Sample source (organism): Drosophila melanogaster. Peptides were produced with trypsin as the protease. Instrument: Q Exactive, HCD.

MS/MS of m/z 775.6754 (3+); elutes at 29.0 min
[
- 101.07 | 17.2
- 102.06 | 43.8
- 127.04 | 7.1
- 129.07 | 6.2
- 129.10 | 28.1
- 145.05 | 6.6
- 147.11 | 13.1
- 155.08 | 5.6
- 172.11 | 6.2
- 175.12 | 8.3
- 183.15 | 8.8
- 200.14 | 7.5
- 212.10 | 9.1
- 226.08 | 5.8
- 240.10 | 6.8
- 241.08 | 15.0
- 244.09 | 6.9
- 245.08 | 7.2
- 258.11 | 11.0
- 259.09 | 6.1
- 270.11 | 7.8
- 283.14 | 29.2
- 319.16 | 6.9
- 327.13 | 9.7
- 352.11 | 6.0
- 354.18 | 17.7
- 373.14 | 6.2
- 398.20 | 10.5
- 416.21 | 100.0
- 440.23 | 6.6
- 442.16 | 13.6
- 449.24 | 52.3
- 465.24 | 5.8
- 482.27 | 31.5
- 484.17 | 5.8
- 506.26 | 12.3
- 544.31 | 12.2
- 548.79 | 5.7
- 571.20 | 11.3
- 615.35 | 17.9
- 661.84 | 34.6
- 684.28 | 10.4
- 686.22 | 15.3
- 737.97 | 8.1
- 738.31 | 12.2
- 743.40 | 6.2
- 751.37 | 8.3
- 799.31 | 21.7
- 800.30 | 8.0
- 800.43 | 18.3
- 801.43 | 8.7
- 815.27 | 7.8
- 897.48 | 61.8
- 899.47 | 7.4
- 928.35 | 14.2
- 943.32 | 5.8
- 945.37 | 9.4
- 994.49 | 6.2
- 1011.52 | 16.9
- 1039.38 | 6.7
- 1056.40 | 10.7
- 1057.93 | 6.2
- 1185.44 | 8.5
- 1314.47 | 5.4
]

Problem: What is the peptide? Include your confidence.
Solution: LPNDDEDEQEENPGQAKPGDK (very strong)

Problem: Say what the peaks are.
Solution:
147.11 y1 +K
319.16 y3 +GD
416.21 y4 +P
544.31 y5 +K
615.35 y6 +A
743.40 y7 +Q
800.43 y8 +G
897.48 y9 +P
449.24 y9^2+
1011.52 y10 +N
506.26 y10^2+
1057.93 y19^2+
684.28 b6
799.31 b7 +D
928.35 b8 +E
1056.40 b9 +Q
1185.44 b10 +E
129.10 y1-H2O
398.20 y4-H2O
994.49 y10-NH3
1039.38 b9-NH3
183.15 a2
155.08 internal PG
200.14 internal AK
212.10 internal PN
226.08 internal EN-H2O
240.10 internal EQ-H2O
241.08 internal EE-H2O
244.09 internal EN
245.08 internal DE
258.11 internal EQ
259.09 internal EE
270.11 internal PGD
283.14 internal PGQ
327.13 internal PND
354.18 internal PGQA
373.14 internal DEQ
442.16 internal PNDD
482.27 internal PGQAK
571.20 internal PNDDE
686.22 internal PNDDED
101.07 imm Q
102.06 imm E

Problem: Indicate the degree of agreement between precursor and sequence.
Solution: The deviation from the calculated m/z of 775.6753 is +0.1 ppm.

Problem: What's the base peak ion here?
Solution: At m/z 416.21 the ion is y4, which denotes the last 4 residues (PGDK), charge 1+.

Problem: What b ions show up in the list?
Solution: b6, b7, b8, b9 and b10.